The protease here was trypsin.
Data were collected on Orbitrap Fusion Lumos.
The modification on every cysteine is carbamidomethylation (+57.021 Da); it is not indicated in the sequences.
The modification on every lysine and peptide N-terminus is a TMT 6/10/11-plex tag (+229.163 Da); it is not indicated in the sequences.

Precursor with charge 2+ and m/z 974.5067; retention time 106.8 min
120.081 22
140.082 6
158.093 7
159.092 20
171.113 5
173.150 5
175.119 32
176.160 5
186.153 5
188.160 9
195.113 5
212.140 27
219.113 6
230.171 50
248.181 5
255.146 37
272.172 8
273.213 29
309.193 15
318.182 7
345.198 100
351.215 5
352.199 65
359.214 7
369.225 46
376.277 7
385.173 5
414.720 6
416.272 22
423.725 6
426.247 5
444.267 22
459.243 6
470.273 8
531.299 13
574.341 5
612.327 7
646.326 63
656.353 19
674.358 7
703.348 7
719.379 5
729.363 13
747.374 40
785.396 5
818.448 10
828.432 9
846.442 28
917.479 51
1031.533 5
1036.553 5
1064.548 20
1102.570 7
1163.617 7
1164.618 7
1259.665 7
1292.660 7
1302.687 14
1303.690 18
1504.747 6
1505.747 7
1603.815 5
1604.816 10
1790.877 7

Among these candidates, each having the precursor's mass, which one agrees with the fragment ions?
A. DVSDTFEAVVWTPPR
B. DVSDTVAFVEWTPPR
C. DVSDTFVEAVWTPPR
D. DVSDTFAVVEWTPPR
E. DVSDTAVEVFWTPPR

Selected: B, DVSDTVAFVEWTPPR.

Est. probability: 99%
Peak annotations: 120.081 is imm F, 158.093 is y(1)-NH3, 159.092 is imm W, 171.113 is VA internal, 175.119 is y(1), 195.113 is PP internal, 219.113 is AF internal, 230.171 is intact tag, 255.146 is y(2)-NH3, 272.172 is y(2), 318.182 is VAF internal, 345.198 is b(1), 351.215 is y(3)-H2O, 352.199 is y(3)-NH3, 369.225 is y(3), 416.272 is a(2), 444.267 is b(2), 470.273 is y(4), 531.299 is b(3), 646.326 is b(4), 656.353 is y(5), 719.379 is a(5), 729.363 is b(5)-H2O, 747.374 is b(5), 785.396 is y(6), 818.448 is a(6), 828.432 is b(6)-H2O, 846.442 is b(6), 917.479 is b(7), 1031.533 is y(8), 1036.553 is a(8), 1064.548 is b(8), 1102.570 is y(9), 1163.617 is b(9), 1164.618 is b(9) isotope, 1292.660 is b(10), 1302.687 is y(11), 1303.690 is y(11) isotope, 1504.747 is y(13), 1505.747 is y(13) isotope, 1603.815 is y(14)